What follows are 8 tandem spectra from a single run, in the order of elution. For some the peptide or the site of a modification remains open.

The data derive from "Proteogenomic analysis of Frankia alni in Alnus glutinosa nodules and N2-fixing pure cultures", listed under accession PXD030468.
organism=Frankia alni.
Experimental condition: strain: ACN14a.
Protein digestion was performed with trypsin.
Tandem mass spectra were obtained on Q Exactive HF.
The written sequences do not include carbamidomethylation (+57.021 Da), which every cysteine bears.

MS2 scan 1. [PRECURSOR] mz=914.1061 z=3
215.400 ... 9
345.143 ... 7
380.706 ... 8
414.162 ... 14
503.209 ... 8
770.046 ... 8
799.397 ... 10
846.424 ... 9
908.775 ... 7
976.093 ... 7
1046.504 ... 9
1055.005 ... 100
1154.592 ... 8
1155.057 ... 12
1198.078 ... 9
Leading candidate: SDAASAKPAAHTGTPTGTQNDATREAGR as its M+1 isotope
Estimated confidence: about even
Competing matches: nothing close
Measured neutral mass: 2739.296 Da (M+1 peak)
Annotated peaks: 380.706 = y7^2+, 1055.005 = y21^2+, 1154.592 = y23^2+, 1198.078 = y24^2+, 846.424 = y26^3+, 345.143 = b4, 503.209 = b6, 799.397 = b9, 1046.504 = y21-17^2+, 414.162 = b5-18

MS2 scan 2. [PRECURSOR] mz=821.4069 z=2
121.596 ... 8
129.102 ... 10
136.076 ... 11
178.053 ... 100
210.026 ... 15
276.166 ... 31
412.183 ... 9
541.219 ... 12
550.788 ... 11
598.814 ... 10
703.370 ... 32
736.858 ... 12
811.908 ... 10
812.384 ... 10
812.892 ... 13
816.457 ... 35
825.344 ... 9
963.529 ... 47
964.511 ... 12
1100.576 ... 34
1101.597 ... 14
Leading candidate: APDQEHFLAVQETR as its M+1 isotope
Estimated confidence: almost certain
Competing matches: nothing close
Measured neutral mass: 1640.799 Da (M+1 peak)
Annotated peaks: 276.166 = y2, 703.370 = y6, 816.457 = y7, 963.529 = y8, 1100.576 = y9, 550.788 = y9^2+, 736.858 = y12^2+, 412.183 = b4, 541.219 = b5, 825.344 = b7, 811.908 = precursor-18^2+, 812.384 = precursor-17^2+, 812.892 = precursor-17^2+ isotope

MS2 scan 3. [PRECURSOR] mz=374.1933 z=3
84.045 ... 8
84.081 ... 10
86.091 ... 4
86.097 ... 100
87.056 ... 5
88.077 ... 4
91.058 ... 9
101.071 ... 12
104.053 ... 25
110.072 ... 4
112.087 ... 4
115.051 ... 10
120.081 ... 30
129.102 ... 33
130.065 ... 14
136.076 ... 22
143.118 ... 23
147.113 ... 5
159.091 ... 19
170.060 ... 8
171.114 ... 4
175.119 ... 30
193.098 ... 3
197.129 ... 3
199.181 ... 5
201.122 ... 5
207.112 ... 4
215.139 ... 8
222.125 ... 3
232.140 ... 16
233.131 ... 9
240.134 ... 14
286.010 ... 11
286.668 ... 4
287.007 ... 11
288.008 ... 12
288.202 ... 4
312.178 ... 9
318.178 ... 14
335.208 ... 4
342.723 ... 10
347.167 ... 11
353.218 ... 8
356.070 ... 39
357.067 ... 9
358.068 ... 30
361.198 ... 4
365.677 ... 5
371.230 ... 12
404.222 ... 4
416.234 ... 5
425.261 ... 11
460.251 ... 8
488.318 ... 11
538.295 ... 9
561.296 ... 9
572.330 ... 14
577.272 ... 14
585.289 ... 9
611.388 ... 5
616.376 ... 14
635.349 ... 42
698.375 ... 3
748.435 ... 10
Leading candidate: GGQASFFLHR as its M+1 isotope
Estimated confidence: about even
Competing matches: nothing close
Measured neutral mass: 1119.558 Da (M+1 peak)
Annotated peaks: 175.119 = y1, 312.178 = y2, 425.261 = y3, 572.330 = y4, 286.668 = y4^2+, 115.051 = b2, 87.056 = a2, 84.045 = Q-17 immonium, 86.097 = L/I immonium, 101.071 = Q immonium, 110.072 = H immonium, 112.087 = R-17 immonium, 120.081 = F immonium

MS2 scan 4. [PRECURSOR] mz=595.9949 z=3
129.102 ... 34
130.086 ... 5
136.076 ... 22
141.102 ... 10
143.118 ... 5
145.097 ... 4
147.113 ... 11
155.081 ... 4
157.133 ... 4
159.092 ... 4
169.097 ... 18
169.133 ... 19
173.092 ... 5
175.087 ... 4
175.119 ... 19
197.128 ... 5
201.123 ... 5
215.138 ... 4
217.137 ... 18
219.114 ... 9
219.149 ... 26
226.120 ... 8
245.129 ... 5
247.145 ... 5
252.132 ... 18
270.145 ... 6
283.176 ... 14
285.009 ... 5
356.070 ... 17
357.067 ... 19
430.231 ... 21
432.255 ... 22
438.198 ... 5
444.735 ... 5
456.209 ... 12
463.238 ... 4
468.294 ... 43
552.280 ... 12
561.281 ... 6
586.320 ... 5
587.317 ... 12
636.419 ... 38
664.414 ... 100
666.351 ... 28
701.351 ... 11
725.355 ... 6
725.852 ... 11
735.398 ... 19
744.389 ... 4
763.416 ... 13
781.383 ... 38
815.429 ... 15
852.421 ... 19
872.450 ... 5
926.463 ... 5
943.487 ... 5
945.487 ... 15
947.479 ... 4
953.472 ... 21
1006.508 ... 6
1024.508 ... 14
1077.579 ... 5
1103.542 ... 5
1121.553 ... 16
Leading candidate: RPTIPVPATADAYGISR as its M+1 isotope
Estimated confidence: almost certain
Competing matches: nothing close
Measured neutral mass: 1784.963 Da (M+1 peak)
Annotated peaks: 175.119 = y1, 432.255 = y4, 666.351 = y6, 781.383 = y7, 852.421 = y8, 953.472 = y9, 1024.508 = y10, 1121.553 = y11, 561.281 = y11^2+, 468.294 = b4, 283.176 = b5^2+, 664.414 = b6, 245.129 = y2-17, 1006.508 = y10-18, 1103.542 = y11-18, 552.280 = y11-18^2+, 587.317 = b12-17^2+, 636.419 = a6, 141.102 = internal PA-28, 145.097 = internal AT-28, 155.081 = internal AT-18, 169.097 = internal PA, 169.133 = internal PV-28, 173.092 = internal AT, 197.128 = internal PV, 201.123 = internal IS, 215.138 = internal TI, 252.132 = internal PAT-18, 270.145 = internal PAT, 456.209 = internal PATAD, 136.076 = Y immonium

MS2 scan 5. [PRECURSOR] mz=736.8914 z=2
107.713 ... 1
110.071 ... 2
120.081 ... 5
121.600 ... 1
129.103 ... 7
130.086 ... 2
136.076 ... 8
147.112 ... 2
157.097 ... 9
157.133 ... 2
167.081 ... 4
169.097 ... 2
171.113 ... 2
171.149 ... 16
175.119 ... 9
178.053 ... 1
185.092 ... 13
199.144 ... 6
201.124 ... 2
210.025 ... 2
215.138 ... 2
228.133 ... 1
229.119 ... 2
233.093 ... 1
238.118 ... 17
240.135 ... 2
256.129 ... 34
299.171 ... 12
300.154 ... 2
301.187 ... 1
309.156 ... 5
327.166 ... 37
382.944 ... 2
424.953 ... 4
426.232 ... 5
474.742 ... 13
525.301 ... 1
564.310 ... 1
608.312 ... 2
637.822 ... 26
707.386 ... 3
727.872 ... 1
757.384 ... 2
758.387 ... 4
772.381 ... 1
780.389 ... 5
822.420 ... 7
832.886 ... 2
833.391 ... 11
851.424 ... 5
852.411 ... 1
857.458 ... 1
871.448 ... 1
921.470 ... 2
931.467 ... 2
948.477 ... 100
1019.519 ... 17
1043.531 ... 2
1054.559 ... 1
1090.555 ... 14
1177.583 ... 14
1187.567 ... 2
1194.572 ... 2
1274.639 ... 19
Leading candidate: VVPSAAPASEELFR
Estimated confidence: almost certain
Competing matches: nothing close
Precursor mass error: +0.8 ppm
Measured neutral mass: 1471.768 Da
Annotated peaks: 175.119 = y1, 564.310 = y4, 780.389 = y6, 851.424 = y7, 948.477 = y8, 474.742 = y8^2+, 1019.519 = y9, 1090.555 = y10, 1177.583 = y11, 1274.639 = y12, 637.822 = y12^2+, 199.144 = b2, 525.301 = b6, 171.149 = a2, 157.097 = internal PS-28, 167.081 = internal PS-18, 169.097 = internal AP, 185.092 = internal PS, 238.118 = internal PSA-18, 240.135 = internal AAP, 256.129 = internal PSA, 327.166 = internal PSAA, 120.081 = F immonium

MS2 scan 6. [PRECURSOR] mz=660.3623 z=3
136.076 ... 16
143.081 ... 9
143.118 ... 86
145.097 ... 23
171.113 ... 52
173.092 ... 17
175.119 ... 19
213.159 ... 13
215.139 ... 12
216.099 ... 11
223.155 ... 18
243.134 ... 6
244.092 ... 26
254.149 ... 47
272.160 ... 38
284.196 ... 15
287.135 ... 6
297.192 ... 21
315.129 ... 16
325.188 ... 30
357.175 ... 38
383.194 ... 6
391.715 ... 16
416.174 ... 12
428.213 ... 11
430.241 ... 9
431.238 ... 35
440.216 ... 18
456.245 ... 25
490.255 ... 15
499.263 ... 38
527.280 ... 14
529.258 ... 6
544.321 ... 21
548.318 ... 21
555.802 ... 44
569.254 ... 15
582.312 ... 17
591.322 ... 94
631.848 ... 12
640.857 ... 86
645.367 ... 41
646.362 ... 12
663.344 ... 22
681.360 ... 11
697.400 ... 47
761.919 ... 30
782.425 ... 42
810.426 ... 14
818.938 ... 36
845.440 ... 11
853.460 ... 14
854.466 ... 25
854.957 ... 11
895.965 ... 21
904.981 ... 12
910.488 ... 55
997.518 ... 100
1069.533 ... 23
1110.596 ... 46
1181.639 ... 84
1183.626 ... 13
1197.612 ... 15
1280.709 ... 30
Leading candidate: not identified
Measured neutral mass: 1978.065 Da

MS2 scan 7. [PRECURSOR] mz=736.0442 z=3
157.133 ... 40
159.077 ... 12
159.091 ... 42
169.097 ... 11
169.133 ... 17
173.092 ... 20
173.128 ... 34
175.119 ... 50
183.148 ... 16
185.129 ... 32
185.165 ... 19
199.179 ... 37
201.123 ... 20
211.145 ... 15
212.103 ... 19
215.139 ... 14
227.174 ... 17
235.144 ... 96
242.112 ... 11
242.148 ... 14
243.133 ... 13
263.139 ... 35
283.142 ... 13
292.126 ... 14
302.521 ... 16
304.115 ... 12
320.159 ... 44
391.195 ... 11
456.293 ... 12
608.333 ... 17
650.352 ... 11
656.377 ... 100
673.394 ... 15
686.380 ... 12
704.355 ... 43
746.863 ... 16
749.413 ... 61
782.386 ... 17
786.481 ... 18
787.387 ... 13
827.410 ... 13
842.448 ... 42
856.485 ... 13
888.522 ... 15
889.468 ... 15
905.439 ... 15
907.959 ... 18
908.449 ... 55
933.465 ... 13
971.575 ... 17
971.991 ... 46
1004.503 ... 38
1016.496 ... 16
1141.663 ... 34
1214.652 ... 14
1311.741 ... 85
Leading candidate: VYGAMGEWPNEGKLSALNIR as its M+1 isotope
Estimated confidence: highly likely
Competing matches: nothing close
Measured neutral mass: 2205.111 Da (M+1 peak)
Annotated peaks: 175.119 = y1, 673.394 = y6, 786.481 = y7, 1311.741 = y12, 656.377 = y12^2+, 749.413 = y13^2+, 842.448 = y15^2+, 907.959 = y16^2+, 971.991 = y18^2+, 263.139 = b2, 320.159 = b3, 391.195 = b4, 235.144 = a2, 157.133 = internal AL-28, 159.077 = internal SA, 173.128 = internal LS-28, 185.129 = internal AL, 201.123 = internal LS, 212.103 = internal PN, 292.126 = internal YGA, 159.091 = W immonium

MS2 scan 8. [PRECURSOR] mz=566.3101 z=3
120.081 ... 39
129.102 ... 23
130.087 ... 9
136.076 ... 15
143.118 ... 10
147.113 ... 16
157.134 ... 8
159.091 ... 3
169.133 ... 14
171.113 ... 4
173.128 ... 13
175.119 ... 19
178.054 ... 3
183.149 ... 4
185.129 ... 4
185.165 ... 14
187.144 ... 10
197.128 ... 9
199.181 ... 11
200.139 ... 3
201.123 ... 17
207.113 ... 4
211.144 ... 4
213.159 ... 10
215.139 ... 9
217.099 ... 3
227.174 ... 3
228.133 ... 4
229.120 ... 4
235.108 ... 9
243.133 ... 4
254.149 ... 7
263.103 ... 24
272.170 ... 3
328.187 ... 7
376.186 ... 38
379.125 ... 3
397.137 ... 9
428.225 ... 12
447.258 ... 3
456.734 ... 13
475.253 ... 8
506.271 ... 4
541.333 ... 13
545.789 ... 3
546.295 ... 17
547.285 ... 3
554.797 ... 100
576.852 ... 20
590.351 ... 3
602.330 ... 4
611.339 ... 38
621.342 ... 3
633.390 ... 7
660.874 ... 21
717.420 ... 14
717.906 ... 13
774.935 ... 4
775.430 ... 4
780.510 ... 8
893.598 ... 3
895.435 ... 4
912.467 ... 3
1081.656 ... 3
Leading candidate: FDLVLPVGPPDASGRR as its M+1 isotope
Estimated confidence: almost certain
Competing matches: nothing close
Measured neutral mass: 1695.908 Da (M+1 peak)
Annotated peaks: 175.119 = y1, 428.225 = y8^2+, 912.467 = y9, 456.734 = y9^2+, 506.271 = y10^2+, 554.797 = y11^2+, 611.339 = y12^2+, 660.874 = y13^2+, 717.420 = y14^2+, 774.935 = y15^2+, 263.103 = b2, 376.186 = b3, 475.253 = b4, 895.435 = y9-17, 545.789 = y11-18^2+, 602.330 = y12-18^2+, 235.108 = a2, 447.258 = a4, 169.133 = internal PV-28, 183.149 = internal LP-28, 185.165 = internal LV-28, 197.128 = internal PV, 201.123 = internal DL-28, 211.144 = internal LP, 213.159 = internal LV, 229.120 = internal DL, 254.149 = internal PVG, 328.187 = internal DLV, 120.081 = F immonium, 546.295 = y11-18^2+ isotope, 775.430 = y15^2+ isotope